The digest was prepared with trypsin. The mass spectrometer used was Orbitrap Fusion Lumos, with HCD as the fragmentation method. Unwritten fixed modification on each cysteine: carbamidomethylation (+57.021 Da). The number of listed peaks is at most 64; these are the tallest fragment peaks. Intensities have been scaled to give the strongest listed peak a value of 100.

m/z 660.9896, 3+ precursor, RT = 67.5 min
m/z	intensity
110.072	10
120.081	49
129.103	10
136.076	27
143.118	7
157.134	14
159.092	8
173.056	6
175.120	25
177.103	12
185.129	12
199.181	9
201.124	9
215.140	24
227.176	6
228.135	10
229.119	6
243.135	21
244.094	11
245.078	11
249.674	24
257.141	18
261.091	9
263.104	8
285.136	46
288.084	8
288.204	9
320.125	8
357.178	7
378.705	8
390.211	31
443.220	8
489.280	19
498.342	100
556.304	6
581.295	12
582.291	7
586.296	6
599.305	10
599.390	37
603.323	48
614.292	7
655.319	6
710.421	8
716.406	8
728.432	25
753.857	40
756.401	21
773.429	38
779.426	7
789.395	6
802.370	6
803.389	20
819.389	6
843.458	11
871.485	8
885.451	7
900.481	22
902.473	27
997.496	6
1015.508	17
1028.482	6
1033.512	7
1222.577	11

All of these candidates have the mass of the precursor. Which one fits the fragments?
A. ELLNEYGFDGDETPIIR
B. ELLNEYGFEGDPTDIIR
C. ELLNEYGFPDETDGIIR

Pick A, ELLNEYGFDGDETPIIR. Matched b and y ions stand at 12 for A, 6 for B and 6 for C.

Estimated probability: 99%
Annotated peaks: 120.08 [imm F] | 136.08 [imm Y] | 173.06 [internal-DG] | 175.12 [y1] | 199.18 [internal-LL-CO] | 215.14 [a2] | 227.18 [internal-LL] | 228.14 [internal-LN] | 243.14 [b2] | 244.09 [internal-NE] | 245.08 [internal-DE] | 249.67 [y4^2+] | 263.10 [internal-FD] | 288.08 [internal-DGD] | 288.20 [y2] | 320.13 [internal-GFD] | 357.18 [internal-LNE] | 498.34 [y4] | 581.30 [b5-H2O] | 599.31 [b5] | 599.39 [y5] | 655.32 [parent-NH3^3+] | 710.42 [y6-H2O] | 728.43 [y6] | 802.37 [b7-NH3] | 819.39 [b7] | 843.46 [y7] | 900.48 [y8] | 997.50 [y9-H2O] | 1015.51 [y9]